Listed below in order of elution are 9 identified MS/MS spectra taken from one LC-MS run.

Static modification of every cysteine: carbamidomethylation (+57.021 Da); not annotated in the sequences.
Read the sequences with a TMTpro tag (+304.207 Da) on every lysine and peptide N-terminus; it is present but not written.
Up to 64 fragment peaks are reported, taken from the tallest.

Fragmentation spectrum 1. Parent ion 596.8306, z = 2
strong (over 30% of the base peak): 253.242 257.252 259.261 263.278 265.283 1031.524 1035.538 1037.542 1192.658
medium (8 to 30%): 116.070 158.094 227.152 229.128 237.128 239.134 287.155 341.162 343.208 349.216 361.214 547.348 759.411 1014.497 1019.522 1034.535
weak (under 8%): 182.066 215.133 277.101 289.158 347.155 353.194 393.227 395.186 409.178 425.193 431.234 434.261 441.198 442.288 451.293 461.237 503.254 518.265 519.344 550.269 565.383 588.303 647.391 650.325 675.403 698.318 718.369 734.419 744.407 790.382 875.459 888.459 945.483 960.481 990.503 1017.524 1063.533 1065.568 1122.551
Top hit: EIQSQQR
Confidence: strong
Other contenders: none
Peak identities: 1192.658 is precursor+ | 759.411 is y6+ | 158.094 is y1-NH3+ | 547.348 is b2+ | 675.403 is b3+ | 431.234 is y3+ | 434.261 is b1+ | 519.344 is a2+ | 744.407 is b4-H2O+ | 518.265 is y4+

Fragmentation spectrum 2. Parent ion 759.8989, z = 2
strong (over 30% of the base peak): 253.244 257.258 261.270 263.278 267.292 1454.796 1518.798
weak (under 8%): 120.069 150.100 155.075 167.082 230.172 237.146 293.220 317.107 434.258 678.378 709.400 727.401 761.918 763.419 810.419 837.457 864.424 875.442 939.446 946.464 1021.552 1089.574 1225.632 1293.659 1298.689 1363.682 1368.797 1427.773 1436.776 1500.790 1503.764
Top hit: EM[+15.9949]TQEEK
Confidence: strong
Other contenders: none
Peak identities: 1518.798 is precursor+ | 434.258 is b1+ | 837.457 is y4+ | 1021.552 is y6-CH4SO+ | 709.400 is y3+ | 875.442 is b5-CH4SO+ | 939.446 is b5+

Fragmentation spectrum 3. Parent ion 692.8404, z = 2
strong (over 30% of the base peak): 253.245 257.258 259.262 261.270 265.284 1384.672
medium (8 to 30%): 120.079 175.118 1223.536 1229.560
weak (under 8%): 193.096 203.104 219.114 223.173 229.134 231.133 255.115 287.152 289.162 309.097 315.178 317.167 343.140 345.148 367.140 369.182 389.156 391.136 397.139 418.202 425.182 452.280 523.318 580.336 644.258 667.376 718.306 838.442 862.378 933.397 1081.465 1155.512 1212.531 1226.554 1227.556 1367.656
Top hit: FAGSGNEENR
Confidence: strong
Other contenders: none
Peak identities: 1384.672 is precursor+ | 120.079 is imm. F | 175.118 is y1+ | 289.162 is y2+ | 452.280 is b1+ | 933.397 is y9+ | 838.442 is b6+ | 667.376 is b4+ | 718.306 is y6+ | 644.258 is y5-NH3+ | 418.202 is y3+ | 523.318 is b2+ | 580.336 is b3+

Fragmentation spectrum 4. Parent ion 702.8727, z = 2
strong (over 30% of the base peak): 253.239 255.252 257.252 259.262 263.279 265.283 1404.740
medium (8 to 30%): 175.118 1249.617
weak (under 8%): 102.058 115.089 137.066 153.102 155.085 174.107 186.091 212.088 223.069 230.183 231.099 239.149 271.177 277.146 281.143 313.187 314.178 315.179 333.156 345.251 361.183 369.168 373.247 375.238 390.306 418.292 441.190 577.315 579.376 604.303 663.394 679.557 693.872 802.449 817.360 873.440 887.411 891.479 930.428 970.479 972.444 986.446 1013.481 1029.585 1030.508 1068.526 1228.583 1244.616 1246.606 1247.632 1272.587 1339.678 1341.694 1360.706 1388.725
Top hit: LGPNDNDTVR
Confidence: strong
Other contenders: none
Peak identities: 1404.740 is precursor+ | 175.118 is y1+ | 375.238 is y3+ | 604.303 is y5+ | 693.872 is precursor-H2O++ | 418.292 is b1+ | 930.428 is y8+ | 390.306 is a1+ | 1013.481 is b7-NH3+ | 1030.508 is b7+

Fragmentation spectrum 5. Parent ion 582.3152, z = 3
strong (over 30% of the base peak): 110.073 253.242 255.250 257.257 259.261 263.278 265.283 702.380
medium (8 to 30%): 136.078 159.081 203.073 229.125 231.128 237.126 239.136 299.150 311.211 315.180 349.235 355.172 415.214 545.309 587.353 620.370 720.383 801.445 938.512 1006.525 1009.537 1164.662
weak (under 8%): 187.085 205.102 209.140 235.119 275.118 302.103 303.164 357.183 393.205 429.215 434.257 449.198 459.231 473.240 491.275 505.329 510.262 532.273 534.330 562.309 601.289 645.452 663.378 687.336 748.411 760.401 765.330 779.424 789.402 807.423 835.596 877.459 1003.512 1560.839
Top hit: EGATGSHVDGELLR
Confidence: strong
Other contenders: none
Peak identities: 110.073 is imm. H | 702.380 is y6+ | 587.353 is y5+ | 801.445 is y7+ | 720.383 is b5+ | 938.512 is y8+ | 562.309 is b3+ | 807.423 is b6+ | 491.275 is b2+ | 789.402 is b6-H2O+ | 434.257 is b1+ | 534.330 is a3+ | 779.424 is a6+

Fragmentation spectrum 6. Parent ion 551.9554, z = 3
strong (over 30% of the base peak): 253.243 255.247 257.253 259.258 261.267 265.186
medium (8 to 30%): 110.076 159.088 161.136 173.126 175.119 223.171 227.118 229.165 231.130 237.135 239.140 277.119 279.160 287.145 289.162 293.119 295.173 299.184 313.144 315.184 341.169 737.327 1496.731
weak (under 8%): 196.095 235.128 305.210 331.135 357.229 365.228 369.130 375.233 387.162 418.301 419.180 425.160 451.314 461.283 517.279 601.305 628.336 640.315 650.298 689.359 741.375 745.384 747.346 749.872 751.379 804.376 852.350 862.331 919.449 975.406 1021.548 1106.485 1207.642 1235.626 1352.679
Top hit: LLDRDSCDTVR
Confidence: strong
Other contenders: none
Peak identities: 175.119 is y1+ | 737.327 is y6+ | 650.298 is y5+ | 640.315 is b8++ | 375.233 is y3+ | 852.350 is y7+ | 418.301 is b1+ | 357.229 is y3-H2O+

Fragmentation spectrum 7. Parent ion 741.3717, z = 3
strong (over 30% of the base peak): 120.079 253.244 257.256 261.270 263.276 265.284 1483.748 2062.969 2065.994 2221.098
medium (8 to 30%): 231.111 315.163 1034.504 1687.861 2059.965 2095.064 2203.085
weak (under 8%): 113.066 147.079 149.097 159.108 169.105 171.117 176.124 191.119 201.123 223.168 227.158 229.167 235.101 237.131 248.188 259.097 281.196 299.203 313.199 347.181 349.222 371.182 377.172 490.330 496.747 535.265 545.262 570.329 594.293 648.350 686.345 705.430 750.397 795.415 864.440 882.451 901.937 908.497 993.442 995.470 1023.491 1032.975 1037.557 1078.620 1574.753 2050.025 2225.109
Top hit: DDIFSSSEEEGKDR
Confidence: strong
Other contenders: none
Peak identities: 120.079 is imm. F | 1687.861 is y12+ | 535.265 is b2+ | 901.937 is y13++ | 1037.557 is y6+ | 1574.753 is y11+ | 908.497 is y5+ | 648.350 is b3+ | 795.415 is b4+ | 705.430 is y3-NH3+ | 864.440 is b5-H2O+ | 882.451 is b5+

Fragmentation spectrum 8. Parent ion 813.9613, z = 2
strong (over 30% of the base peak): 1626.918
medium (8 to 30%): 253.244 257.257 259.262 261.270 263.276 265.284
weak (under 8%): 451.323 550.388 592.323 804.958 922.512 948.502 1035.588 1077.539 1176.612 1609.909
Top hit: ATDLDQEVK
Confidence: strong
Other contenders: none
Peak identities: 1626.918 is precursor+ | 451.323 is y1+ | 948.502 is b6+ | 804.958 is precursor-H2O++ | 1035.588 is y6+ | 1176.612 is b8+ | 592.323 is b3+ | 1077.539 is b7+ | 550.388 is y2+ | 922.512 is y5+

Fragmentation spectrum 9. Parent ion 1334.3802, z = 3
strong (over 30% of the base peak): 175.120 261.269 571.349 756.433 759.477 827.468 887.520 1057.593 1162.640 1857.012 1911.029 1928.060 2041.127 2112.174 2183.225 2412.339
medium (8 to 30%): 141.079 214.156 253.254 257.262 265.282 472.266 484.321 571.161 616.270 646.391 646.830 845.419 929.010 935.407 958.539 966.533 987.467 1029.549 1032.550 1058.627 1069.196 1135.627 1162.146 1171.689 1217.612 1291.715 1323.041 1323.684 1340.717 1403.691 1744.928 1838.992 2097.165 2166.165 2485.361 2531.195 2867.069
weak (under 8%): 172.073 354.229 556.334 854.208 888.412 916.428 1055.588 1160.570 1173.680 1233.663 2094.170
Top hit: AQAALQAVNSVQSGNLALAASAAAVDAGM[+15.9949]AMAGQSPVLR
Confidence: strong
Other contenders: none
Peak identities: 1857.012 is b16+ | 756.433 is y7+ | 2041.127 is b18+ | 1928.060 is b17+ | 2183.225 is b20+ | 571.349 is y5+ | 887.520 is b6+ | 175.120 is y1+ | 2412.339 is b23+ | 827.468 is y8+ | 2112.174 is b19+ | 1911.029 is b17-NH3+ | 759.477 is b5+ | 1029.549 is y10+ | 646.391 is b4+ | 1171.689 is b9+ | 1838.992 is b16-H2O+ | 484.321 is y4+ | 2166.165 is b20-NH3+ | 172.073 is int. GN | 2094.170 is b19-H2O+

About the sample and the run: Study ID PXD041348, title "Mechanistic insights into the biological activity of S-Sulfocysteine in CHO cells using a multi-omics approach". Species: Cricetulus griseus. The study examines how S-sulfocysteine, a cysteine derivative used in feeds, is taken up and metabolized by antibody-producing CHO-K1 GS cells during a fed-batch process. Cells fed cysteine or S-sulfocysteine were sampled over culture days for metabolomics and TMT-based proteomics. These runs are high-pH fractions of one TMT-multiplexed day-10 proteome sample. Protease for the digest: trypsin. The peptides were measured on timsTOF Pro.